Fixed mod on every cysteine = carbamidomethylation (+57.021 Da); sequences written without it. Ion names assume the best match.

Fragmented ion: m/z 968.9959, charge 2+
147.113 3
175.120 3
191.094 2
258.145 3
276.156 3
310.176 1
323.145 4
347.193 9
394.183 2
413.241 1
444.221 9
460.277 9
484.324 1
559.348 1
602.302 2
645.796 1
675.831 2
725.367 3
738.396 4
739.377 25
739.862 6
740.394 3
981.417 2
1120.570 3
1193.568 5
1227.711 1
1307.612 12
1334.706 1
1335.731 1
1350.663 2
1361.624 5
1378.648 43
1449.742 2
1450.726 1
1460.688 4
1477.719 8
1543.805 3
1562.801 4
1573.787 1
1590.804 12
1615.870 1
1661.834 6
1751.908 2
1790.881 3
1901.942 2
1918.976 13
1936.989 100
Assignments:
m/z 147.113: y1 +K
m/z 276.156: y2 +E
m/z 347.193: y3 +A
m/z 460.277: y4 +I
m/z 559.348: y5 +V
m/z 1227.711: y11
m/z 1543.805: y15
m/z 1751.908: y17 +HA
m/z 323.145: b3 +ANH
m/z 394.183: b4 +A
m/z 981.417: b10
m/z 1193.568: b12 +VL
m/z 1307.612: b13 +N
m/z 1378.648: b14 +A
m/z 1477.719: b15 +V
m/z 1590.804: b16 +I
m/z 1661.834: b17 +A
m/z 1790.881: b18 +E
m/z 258.145: y2-H2O
m/z 645.796: b13-NH3++
m/z 1361.624: b14-NH3
m/z 1460.688: b15-NH3
m/z 1573.787: b16-NH3
m/z 1562.801: a16
m/z 1936.989: prec
m/z 413.241: int(VIAE)
Sequence: ANHAGSGDRDVLNAVIAEK
Estimated probability: 99%
Modified residues: none
Elemental formula: C80H133N27O29
Matched intensity: 74%
Bond coverage: 12 of 18
Organism: Streptomyces rimosus
Observed mass: 1935.977 Da
Order not fixed by the main ion series: A1-N2, G5-D8, R9-D10, V11-L12

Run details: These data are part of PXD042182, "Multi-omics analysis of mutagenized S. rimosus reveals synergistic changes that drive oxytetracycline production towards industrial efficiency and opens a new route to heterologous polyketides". The sample comes from Streptomyces rimosus subsp. rimosus. The sample was digested using trypsin. Run on Q Exactive HF. Processing: isotope clusters collapsed and converted to charge 1; other peaks left as measured.